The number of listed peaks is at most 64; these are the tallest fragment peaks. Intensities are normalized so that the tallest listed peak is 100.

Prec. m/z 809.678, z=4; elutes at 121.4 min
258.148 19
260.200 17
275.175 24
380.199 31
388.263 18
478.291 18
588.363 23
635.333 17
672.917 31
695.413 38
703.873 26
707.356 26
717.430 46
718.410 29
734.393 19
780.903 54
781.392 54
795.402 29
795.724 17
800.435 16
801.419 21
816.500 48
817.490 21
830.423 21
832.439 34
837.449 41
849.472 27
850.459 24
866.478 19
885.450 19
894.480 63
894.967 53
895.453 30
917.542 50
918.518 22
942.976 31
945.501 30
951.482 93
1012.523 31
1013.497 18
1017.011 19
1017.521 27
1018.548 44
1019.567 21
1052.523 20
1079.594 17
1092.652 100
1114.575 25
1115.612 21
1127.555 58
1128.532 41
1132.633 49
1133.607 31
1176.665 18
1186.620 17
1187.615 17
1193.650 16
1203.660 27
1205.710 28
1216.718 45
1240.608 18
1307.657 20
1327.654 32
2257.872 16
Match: EIHLQIGQVHEEFINNMANTTVESLIQK (good)
PTMs: none
Chemical formula: C141H227N39O46S
Theoretical neutral mass: 3234.6343 Da
Matched intensity: 42%
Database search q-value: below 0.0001
Source protein: F-BAR domain only protein 2 (FCHO2, Q0JRZ9)
Position in protein: 226-253
Order not shown by the fragments: E1-H3, L4-V9, H10-E12, N19-T20, S24-L25, Q27-K28
Labelled peaks:
mz,ion
275.175,y_2
388.263,y_3
588.363,y_5
717.430,y_6
816.500,y_7
917.542,y_8
1132.633,y_10
1203.660,y_11
380.199,b_3
1018.548,b_9
707.356,b_12 2+
780.903,b_13 2+
837.449,b_14 2+
894.480,b_15 2+
951.482,b_16 2+
1017.011,b_17 2+
1052.523,b_18 2+
258.148,y_2-NH3
1115.612,y_10-NH3
1186.620,y_11-NH3
885.450,b_15-H2O 2+
942.976,b_16-NH3 2+
1017.521,b_17 2+ 13C
1187.615,y_11-NH3 13C

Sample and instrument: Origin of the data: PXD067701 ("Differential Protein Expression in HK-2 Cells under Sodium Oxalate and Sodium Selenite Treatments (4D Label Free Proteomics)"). In terms of species, the sample is from Homo sapiens. The sample: strain: HK-2; material: cells. Proteins were digested with trypsin. Precursors were fragmented using HCD; instrument: Q Exactive.